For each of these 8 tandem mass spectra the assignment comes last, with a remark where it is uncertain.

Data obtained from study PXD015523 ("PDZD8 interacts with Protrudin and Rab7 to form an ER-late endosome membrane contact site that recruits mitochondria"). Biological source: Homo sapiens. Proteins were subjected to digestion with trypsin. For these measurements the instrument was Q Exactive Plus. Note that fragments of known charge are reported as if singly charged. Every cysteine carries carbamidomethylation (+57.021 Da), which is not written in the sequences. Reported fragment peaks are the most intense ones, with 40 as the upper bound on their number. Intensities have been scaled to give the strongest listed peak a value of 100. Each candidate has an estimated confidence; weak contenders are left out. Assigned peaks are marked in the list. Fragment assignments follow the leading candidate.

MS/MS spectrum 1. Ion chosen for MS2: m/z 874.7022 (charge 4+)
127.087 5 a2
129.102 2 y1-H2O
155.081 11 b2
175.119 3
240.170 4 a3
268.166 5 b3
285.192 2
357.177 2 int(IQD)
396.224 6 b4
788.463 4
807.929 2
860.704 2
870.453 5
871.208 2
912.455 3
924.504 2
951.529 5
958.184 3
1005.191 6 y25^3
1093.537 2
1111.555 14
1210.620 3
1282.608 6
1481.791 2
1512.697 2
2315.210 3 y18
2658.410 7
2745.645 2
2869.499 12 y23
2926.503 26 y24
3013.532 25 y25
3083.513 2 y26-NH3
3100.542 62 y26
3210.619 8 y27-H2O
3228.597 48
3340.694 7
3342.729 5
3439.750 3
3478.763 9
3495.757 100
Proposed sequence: GPIQSSGPTIQDYLNRPRPTWEEVKEQLEK
P(correct): 60%

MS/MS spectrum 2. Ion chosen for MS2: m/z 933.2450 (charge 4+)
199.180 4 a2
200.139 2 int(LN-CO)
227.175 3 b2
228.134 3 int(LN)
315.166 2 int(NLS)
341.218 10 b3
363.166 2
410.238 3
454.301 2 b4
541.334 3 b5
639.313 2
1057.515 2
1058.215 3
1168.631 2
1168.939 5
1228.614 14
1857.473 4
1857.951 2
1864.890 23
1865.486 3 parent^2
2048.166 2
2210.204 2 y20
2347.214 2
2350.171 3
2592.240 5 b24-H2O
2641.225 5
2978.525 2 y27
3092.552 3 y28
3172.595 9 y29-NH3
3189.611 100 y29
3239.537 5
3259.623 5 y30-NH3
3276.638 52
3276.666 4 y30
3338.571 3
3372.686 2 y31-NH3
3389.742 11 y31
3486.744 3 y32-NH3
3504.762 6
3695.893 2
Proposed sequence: LLNLSPNNQNSTSHYNAGTWGIVQGQLRPLLAPR
P(correct): 60%

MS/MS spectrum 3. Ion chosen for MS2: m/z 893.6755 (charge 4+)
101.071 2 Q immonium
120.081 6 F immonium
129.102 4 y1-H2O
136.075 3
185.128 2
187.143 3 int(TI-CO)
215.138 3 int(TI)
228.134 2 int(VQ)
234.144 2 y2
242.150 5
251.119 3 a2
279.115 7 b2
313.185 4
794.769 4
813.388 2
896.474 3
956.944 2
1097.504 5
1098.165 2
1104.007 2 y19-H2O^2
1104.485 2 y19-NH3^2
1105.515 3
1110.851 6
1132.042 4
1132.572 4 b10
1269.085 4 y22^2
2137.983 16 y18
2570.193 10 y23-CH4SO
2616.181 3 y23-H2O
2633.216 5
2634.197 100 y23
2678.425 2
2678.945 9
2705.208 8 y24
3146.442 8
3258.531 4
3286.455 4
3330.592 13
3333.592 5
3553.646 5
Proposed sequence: FMVQTIFAPPNTSDMEAVWKEAKPDELM(ox)DSK
P(correct): 35%
Other candidates: FMVQTIFAPPNTSDM(ox)EAVWKEAKPDELMDSK (prob. 25%)

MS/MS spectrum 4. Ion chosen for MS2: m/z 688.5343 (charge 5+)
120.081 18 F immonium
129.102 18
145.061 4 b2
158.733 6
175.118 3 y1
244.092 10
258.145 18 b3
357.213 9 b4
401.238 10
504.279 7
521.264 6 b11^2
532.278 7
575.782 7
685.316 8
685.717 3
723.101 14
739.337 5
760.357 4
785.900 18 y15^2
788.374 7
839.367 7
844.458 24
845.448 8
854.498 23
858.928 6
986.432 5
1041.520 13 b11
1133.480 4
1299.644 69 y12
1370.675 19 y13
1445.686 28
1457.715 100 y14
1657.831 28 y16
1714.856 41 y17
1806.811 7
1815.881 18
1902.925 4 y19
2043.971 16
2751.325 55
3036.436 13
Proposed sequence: SGLVKPGSEADFSSSSSTGSISAPEVHMSTAGSKR
P(correct): 90%
Formula: C142H232N42O55S
Mass error: -0.5 ppm
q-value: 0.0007
Source protein: Syntabulin (SYBU, Q9NX95)
Residues the ladder does not order: S1-G2, K5-D11, F12-S16, S17-T18, P24-K34

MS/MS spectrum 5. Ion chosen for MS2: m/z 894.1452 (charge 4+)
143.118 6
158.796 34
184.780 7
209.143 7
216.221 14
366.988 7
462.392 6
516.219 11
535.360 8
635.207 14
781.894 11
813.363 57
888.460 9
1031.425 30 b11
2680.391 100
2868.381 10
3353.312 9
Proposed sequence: ESSQADAAEAAREDHEDAEDLETKPTVDSEAEK
P(correct): 60%

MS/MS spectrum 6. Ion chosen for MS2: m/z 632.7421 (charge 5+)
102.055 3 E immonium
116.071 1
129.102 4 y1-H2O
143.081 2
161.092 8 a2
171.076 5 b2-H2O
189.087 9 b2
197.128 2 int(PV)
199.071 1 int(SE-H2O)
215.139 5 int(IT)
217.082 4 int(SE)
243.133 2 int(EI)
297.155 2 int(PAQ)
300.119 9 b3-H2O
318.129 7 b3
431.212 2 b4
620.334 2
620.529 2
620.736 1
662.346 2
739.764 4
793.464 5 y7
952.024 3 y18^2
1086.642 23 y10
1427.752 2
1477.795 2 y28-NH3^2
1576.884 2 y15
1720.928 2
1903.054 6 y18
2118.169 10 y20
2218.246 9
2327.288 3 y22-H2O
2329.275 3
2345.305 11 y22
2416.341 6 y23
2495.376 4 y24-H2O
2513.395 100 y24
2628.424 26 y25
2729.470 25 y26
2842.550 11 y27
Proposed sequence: TSEITDPAQVSKPTQGSAFKPPVPPRPQAK
P(correct): 90%
Formula: C140H227N39O44
Mass error: +0.5 ppm
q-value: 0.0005
Source protein: PDZ domain-containing protein 8 (PDZD8, Q8NEN9)
Residues the ladder does not order: T1-S2, Q9-V10, S11-K12, P13-Q15, G16-K20, P21-V23, P24-K30

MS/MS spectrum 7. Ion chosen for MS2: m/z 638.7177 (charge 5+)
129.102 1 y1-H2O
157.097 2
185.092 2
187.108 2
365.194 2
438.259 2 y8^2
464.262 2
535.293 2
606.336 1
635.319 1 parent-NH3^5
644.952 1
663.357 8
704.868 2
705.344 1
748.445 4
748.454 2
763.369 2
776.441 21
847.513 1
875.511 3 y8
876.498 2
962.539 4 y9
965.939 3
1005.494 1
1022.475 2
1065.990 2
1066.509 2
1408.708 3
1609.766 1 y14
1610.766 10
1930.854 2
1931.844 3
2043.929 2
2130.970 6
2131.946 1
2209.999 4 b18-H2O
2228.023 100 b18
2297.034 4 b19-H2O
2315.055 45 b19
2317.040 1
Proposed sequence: VTNELYTVMKTYHM(ox)YHAESISAESKLK
P(correct): 50%
Other candidates: VTNELYTVM(ox)KTYHMYHAESISAESKLK (prob. 10%)

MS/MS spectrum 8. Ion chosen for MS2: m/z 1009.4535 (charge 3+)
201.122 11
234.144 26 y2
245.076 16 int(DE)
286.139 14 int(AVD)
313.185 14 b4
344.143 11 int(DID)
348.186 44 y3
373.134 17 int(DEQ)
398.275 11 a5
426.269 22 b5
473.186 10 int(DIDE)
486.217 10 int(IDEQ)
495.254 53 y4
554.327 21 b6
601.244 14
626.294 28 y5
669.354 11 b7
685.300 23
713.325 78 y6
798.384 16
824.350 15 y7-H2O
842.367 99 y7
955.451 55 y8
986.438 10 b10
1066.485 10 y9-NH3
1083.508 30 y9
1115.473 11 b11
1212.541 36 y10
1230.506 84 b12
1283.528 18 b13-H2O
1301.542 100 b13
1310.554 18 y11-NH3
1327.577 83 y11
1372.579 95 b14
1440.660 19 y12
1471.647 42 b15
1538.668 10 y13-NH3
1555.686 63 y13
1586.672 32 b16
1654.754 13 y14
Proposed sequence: AALGLQDSDDEDAAVDIDEQIESMFNSK
P(correct): 99%
Formula: C125H196N32O53S
Mass error: +1.3 ppm
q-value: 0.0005
Source protein: Probable ATP-dependent RNA helicase DDX46 (DDX46, Q7L014)
Residues the ladder does not order: A1-G4, S8-D10, S27-K28